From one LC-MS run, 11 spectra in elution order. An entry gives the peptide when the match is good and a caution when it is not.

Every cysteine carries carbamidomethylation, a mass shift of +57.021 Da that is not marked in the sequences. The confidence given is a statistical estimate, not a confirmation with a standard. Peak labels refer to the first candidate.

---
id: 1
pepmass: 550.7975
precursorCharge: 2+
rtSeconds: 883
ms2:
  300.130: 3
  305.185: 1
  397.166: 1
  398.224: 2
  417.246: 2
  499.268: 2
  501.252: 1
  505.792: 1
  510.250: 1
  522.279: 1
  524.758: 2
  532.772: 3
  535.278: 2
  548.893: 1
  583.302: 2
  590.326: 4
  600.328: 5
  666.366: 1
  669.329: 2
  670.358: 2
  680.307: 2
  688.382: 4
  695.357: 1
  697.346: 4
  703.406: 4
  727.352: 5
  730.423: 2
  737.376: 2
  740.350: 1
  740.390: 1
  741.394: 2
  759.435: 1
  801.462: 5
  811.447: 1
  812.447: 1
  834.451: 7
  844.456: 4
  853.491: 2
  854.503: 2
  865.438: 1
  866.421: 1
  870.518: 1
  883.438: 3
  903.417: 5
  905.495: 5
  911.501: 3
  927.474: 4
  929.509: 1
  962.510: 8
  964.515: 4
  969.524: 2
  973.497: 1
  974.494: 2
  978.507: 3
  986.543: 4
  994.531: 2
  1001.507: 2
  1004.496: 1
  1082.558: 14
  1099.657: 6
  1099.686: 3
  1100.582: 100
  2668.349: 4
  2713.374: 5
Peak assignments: y3+ +SAK = 305.19 | y6+ +HFV = 688.38 | y7+ +L = 801.46 | y8+ +Q = 929.51 | y9+ +G = 986.54 | b3+ +NGQ = 300.13 | b6+ +LHF = 697.35 | b8+ +VS = 883.44 | y6-H2O+ = 670.36 | y8-H2O+ = 911.50 | y9-NH3+ = 969.52 | b6-NH3+ = 680.31 | b8-H2O+ = 865.44 | b8-NH3+ = 866.42 | parent+ = 1100.58
Putative peptide: NGQLHFVSAK, high
PTMs: none
Calculated monoisotopic mass: 1099.5774 Da
Precursor mass error: +2.7 ppm
Matched intensity: 49%
Residues whose order the peaks leave open: H5-F6, A9-K10
Probable second peptide in the scan: HGAMLINTSR/2 at m/z 550.29, with b4+ = 397.17 | b5+ = 510.25 | y5+ = 590.33 | y6+ = 703.41 | b7+ = 737.38 | y7+ = 834.45 | y9+ = 962.51

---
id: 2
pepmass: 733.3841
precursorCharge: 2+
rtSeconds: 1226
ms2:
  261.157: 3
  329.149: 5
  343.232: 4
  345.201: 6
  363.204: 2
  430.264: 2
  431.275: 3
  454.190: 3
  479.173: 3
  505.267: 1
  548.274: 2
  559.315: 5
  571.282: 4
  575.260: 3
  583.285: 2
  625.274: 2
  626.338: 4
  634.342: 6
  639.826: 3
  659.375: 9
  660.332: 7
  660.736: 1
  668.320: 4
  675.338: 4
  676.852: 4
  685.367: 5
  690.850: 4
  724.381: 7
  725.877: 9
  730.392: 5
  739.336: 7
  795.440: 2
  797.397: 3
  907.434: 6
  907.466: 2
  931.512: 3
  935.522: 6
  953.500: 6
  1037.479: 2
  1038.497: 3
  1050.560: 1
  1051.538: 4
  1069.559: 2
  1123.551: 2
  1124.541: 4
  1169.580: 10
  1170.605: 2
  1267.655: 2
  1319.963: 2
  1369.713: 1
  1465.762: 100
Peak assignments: y3+ +PVK = 343.23 | y4+ +S = 430.26 | y5+ +E = 559.32 | y7+ +HV = 795.44 | y9+ +GT = 953.50 | y12+ +VTN = 1267.66 | y12++ = 634.34 | b9+ = 907.47 | b11+ +ES = 1123.55 | b13++ +PV = 660.33 | parent-H2O++ = 724.38 | parent+ = 1465.76
Putative peptide: PTVTNGTHVESPVK, moderate

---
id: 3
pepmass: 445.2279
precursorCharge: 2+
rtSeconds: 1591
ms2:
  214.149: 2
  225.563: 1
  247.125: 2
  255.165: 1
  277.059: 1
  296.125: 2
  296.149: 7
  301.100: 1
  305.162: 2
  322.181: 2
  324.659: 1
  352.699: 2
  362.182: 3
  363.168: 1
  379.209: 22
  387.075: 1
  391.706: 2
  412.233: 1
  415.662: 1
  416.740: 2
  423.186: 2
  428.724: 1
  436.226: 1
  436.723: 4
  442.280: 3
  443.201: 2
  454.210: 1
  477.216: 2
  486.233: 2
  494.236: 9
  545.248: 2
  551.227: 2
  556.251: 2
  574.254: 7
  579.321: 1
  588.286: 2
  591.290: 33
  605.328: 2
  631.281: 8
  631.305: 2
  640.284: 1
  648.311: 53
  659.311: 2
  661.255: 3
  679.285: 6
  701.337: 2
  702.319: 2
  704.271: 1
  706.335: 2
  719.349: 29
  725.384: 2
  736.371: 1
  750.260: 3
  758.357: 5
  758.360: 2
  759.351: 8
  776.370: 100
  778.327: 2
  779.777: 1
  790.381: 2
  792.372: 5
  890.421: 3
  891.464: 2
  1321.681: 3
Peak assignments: y3+ +GFR = 379.21 | y4+ +D = 494.24 | y5+ +P = 591.29 | y5++ = 296.15 | y6+ +G = 648.31 | y6++ = 324.66 | y7+ +A = 719.35 | y8+ +G = 776.37 | y2-NH3+ = 305.16 | y3-NH3+ = 362.18 | y6-NH3+ = 631.28 | y7-H2O+ = 701.34 | y7-NH3+ = 702.32 | y8-H2O+ = 758.36 | parent-H2O++ = 436.23
Putative peptide: LGAGPDGFR, very high
PTMs: none
Calculated monoisotopic mass: 888.4454 Da
Precursor mass error: -4.6 ppm
Matched intensity: 72%
Residues whose order the peaks leave open: G7-R9

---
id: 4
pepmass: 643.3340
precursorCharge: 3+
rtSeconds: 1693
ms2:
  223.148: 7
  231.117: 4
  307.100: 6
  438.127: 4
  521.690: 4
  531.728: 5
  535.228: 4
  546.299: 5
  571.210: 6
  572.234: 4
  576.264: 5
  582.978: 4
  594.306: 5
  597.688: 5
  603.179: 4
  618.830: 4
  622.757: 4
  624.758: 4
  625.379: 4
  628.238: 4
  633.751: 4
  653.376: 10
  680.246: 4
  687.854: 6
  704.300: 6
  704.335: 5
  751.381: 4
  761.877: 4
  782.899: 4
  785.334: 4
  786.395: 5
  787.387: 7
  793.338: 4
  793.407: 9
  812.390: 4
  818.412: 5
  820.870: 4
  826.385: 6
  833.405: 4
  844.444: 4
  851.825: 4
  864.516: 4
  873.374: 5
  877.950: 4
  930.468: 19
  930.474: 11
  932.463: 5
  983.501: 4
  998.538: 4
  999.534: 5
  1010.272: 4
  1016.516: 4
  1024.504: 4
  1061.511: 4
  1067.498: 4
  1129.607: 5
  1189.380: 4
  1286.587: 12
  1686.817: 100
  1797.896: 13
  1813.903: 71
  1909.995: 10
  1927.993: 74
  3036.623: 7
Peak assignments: y6+ = 793.41 | y7+ +H = 930.47 | y9+ +AK = 1129.61 | y13++ = 786.40 | y14+ +D = 1686.82 | b9+ = 998.54 | y15-NH3+ = 1797.90 | parent+ = 1927.99
Putative peptide: IKDAQNEAKHEIEQFK, moderate

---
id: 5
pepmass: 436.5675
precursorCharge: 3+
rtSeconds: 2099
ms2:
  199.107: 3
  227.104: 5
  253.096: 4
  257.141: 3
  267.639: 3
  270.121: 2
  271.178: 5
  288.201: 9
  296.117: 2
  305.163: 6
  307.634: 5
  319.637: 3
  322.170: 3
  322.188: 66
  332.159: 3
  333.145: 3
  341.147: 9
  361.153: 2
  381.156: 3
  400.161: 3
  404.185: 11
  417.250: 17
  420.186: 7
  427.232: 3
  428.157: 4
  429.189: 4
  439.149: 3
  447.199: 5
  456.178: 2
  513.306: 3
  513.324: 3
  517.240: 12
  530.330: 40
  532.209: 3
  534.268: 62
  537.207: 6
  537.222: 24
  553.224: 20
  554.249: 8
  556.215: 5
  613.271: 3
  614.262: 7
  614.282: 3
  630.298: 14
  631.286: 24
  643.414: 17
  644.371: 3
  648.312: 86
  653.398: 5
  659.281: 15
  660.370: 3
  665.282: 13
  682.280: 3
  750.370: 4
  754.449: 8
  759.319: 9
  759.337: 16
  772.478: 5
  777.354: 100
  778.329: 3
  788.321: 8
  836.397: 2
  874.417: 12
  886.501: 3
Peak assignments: y2+ +LR = 288.20 | y3+ +E = 417.25 | y4+ +I = 530.33 | y5+ +I = 643.41 | y7+ +DQ = 886.50 | b4+ = 537.22 | b5+ +Q = 665.28 | b5++ = 333.15 | y2-NH3+ = 271.18 | y4-NH3+ = 513.31 | y6-NH3+ = 754.45 | b3-H2O+ = 404.19 | b7-NH3+ = 874.42 | a2+ = 257.14 | int HDQ = 381.16 | int FHD = 400.16
Putative peptide: HFHDQIIELR, very high
PTMs: none
Calculated monoisotopic mass: 1306.6782 Da
Precursor mass error: +1.9 ppm
Matched intensity: 23%
Residues whose order the peaks leave open: H1-H3, L9-R10

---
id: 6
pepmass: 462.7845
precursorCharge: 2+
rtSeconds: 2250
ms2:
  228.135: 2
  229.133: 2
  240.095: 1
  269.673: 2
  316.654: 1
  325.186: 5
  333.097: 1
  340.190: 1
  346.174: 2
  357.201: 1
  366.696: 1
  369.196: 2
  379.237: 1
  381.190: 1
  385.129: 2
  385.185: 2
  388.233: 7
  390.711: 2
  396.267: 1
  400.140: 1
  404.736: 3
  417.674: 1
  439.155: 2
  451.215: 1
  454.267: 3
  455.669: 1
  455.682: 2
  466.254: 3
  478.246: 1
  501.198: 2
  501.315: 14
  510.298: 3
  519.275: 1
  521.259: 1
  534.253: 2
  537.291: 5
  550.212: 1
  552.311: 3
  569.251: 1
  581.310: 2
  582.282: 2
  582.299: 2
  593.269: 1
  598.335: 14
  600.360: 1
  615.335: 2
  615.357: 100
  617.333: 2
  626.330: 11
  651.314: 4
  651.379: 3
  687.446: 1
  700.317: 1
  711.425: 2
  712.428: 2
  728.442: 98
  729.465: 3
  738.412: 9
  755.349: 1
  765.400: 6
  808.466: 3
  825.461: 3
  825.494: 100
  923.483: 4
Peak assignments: y3+ +NVR = 388.23 | y4+ +L = 501.32 | y5+ +N = 615.36 | y6+ +I = 728.44 | y7+ +P = 825.49 | b6+ = 651.38 | y5-NH3+ = 598.34 | y7-NH3+ = 808.47 | y7-NH3++ = 404.74 | parent-NH3++ = 454.27 | int IN = 228.14 | int PIN = 325.19 | int PINLN = 552.31
Putative peptide: VPINLNVR, very high
PTMs: none
Calculated monoisotopic mass: 923.5553 Da
Precursor mass error: -0.9 ppm
Matched intensity: 76%
Residues whose order the peaks leave open: V7-R8

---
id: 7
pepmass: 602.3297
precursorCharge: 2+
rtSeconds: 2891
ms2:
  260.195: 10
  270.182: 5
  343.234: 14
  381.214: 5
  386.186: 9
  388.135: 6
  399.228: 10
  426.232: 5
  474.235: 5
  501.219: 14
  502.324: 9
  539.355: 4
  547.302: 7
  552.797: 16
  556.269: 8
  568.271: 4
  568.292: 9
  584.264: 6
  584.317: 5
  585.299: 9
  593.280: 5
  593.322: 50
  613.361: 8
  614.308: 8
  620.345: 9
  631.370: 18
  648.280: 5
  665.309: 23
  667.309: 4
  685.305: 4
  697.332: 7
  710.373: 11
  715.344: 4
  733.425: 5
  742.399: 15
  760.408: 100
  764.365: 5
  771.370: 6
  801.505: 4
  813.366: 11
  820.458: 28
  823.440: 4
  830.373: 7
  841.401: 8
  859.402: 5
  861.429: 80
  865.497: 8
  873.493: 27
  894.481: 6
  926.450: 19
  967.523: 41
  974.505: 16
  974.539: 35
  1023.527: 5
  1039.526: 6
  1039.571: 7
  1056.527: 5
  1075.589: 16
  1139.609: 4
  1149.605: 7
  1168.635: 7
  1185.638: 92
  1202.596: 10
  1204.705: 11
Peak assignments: y2+ +LK = 260.20 | y4+ +EL = 502.32 | y5+ +E = 631.37 | y6+ +E = 760.41 | y7+ +I = 873.49 | y8+ +T = 974.54 | y9+ +T = 1075.59 | y5-H2O+ = 613.36 | y6-H2O+ = 742.40 | b4-H2O+ = 426.23 | b6-NH3+ = 685.31 | b7-H2O+ = 813.37 | b8-H2O+ = 926.45 | b9-H2O+ = 1039.53 | parent-H2O++ = 593.32 | int EEE = 388.14 | int IEEE = 501.22
Putative peptide: QTTIEEELLK, very high
PTMs: none
Calculated monoisotopic mass: 1202.6394 Da
Precursor mass error: +4.5 ppm
Matched intensity: 38%
Residues whose order the peaks leave open: E7-L8, L9-K10

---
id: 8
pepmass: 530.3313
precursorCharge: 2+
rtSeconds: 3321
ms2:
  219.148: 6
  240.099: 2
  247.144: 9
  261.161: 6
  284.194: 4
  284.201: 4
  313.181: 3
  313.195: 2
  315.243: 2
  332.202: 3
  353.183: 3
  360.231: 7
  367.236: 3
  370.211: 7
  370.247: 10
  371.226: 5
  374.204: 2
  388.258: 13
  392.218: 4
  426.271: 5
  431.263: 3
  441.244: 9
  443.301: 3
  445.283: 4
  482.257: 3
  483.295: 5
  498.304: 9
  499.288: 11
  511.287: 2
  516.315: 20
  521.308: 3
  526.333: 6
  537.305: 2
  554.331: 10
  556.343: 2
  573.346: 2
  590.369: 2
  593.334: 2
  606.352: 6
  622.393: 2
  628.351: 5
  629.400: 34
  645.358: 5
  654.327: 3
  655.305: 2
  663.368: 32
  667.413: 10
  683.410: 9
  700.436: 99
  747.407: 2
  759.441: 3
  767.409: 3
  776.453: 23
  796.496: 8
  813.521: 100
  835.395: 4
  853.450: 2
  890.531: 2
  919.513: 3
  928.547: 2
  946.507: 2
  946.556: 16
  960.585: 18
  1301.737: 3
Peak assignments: y3+ +QIK = 388.26 | y4+ +Q = 516.32 | y5+ +L = 629.40 | y6+ +A = 700.44 | y7+ +L = 813.52 | y8+ +F = 960.59 | b2+ +VF = 247.14 | b3+ +L = 360.23 | b4+ +A = 431.26 | y3-H2O+ = 370.25 | y3-NH3+ = 371.23 | y4-H2O+ = 498.30 | y4-NH3+ = 499.29 | y6-NH3+ = 683.41 | y7-NH3+ = 796.50 | a2+ = 219.15 | int FL = 261.16 | int LQQ = 370.21 | int LALQ = 426.27 | int ALQQ = 441.24 | int FLAL = 445.28 | int LQQI = 483.30
Putative peptide: VFLALQQIK, very high
PTMs: none
Calculated monoisotopic mass: 1058.6488 Da
Precursor mass error: -0.7 ppm
Matched intensity: 66%
Residues whose order the peaks leave open: Q7-K9

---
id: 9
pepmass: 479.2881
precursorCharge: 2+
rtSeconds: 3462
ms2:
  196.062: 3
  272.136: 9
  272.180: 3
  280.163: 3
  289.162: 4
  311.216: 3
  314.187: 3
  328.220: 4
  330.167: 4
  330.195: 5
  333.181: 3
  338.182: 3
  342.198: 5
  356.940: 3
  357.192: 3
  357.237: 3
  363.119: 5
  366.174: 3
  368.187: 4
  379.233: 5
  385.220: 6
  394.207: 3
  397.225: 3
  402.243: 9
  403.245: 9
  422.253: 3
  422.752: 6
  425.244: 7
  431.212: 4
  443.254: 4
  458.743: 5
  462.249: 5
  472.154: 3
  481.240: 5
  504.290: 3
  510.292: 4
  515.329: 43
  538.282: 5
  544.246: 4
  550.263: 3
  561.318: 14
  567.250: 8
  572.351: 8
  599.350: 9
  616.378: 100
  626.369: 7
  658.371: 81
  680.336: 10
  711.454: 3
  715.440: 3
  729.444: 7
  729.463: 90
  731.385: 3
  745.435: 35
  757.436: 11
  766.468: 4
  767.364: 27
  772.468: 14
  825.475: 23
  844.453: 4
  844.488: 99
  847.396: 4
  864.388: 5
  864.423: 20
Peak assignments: y2+ +NR = 289.16 | y3+ +L = 402.24 | y4+ +L = 515.33 | y5+ +T = 616.38 | y6+ +L = 729.46 | y7+ +D = 844.49 | y7++ = 422.75 | b3+ +IDL = 342.20 | b4+ +T = 443.25 | y2-NH3+ = 272.14 | y3-NH3+ = 385.22 | y5-NH3+ = 599.35 | y6-H2O+ = 711.45 | b4-H2O+ = 425.24 | int DLT = 330.17
Putative peptide: IDLTLLNR, high
PTMs: none
Calculated monoisotopic mass: 956.5655 Da
Precursor mass error: -4.0 ppm
Matched intensity: 49%
Residues whose order the peaks leave open: N7-R8

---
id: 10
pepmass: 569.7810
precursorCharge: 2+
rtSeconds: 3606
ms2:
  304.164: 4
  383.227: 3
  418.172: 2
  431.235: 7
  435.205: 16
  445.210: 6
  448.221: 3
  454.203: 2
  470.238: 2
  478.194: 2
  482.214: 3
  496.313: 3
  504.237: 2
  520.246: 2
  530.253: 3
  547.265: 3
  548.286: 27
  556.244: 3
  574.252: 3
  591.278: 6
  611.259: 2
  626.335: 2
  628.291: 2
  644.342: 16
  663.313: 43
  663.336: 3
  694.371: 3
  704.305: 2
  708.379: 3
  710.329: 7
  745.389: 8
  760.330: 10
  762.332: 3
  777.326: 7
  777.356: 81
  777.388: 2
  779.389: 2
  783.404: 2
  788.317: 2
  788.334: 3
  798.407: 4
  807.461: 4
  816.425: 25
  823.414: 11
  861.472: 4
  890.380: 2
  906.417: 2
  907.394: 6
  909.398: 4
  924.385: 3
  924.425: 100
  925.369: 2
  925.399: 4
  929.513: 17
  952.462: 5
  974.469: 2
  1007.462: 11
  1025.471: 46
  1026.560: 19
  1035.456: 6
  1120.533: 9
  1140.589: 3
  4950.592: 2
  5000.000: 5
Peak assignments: y2+ +ER = 304.16 | y3+ +M = 435.21 | y4+ +L = 548.29 | y5+ +D = 663.31 | y6+ +N = 777.36 | y7+ +F = 924.43 | y8+ +T = 1025.47 | b5+ = 591.28 | y3-NH3+ = 418.17 | y6-NH3+ = 760.33 | y7-H2O+ = 906.42 | y7-NH3+ = 907.39 | y7-NH3++ = 454.20 | y8-H2O+ = 1007.46 | y8-H2O++ = 504.24 | b5-NH3+ = 574.25 | int TFND = 478.19
Putative peptide: LTFNDLMER, very high
PTMs: none
Calculated monoisotopic mass: 1137.5488 Da
Precursor mass error: -1.2 ppm
Matched intensity: 60%
Residues whose order the peaks leave open: E8-R9
Probable second peptide in the scan: LPIATPVDWK/2 at m/z 570.33, with y3+ = 448.22 | b5+ = 496.31 | y5+ = 644.34 | y6+ = 745.39 | b8+ = 807.46 | y7+ = 816.43 | y8+ = 929.51 | y9+ = 1026.56

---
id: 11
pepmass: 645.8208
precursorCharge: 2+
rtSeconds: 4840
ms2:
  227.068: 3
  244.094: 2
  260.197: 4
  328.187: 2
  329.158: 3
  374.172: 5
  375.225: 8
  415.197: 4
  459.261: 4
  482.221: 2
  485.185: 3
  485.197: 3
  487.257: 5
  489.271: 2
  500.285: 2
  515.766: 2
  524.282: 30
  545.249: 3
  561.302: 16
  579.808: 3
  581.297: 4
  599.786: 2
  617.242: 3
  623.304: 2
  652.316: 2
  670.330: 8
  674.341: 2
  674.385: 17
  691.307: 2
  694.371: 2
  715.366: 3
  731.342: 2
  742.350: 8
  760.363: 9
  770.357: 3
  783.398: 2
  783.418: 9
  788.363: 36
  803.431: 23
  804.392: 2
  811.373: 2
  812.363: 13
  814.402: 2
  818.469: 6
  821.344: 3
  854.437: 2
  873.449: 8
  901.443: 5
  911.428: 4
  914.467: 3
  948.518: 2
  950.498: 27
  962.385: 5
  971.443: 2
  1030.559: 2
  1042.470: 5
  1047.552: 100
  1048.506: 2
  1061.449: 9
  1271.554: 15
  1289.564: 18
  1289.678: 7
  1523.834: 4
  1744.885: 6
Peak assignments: y2+ +LK = 260.20 | y3+ +D = 375.23 | y4+ +W = 561.30 | y5+ +L = 674.39 | y6+ +E = 803.43 | y7+ +F = 950.50 | y8+ +P = 1047.55 | y8++ = 524.28 | b2+ +DQ = 244.09 | y8-NH3++ = 515.77 | b2-NH3+ = 227.07 | int PFE = 374.17 | int LWD = 415.20 | int PFEL = 487.26 | int PFELWD = 788.36
Putative peptide: DQPFELWDLK, very high
PTMs: none
Calculated monoisotopic mass: 1289.6292 Da
Precursor mass error: -1.7 ppm
Matched intensity: 56%
Residues whose order the peaks leave open: D1-Q2, L9-K10

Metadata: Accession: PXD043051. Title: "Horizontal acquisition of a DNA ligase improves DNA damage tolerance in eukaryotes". The sample material stems from Adineta vaga. Sample conditions: material: whole animal soluble protein extract. Peptides were generated by digestion with trypsin. The mass spectrometer used for acquisition was timsTOF Pro.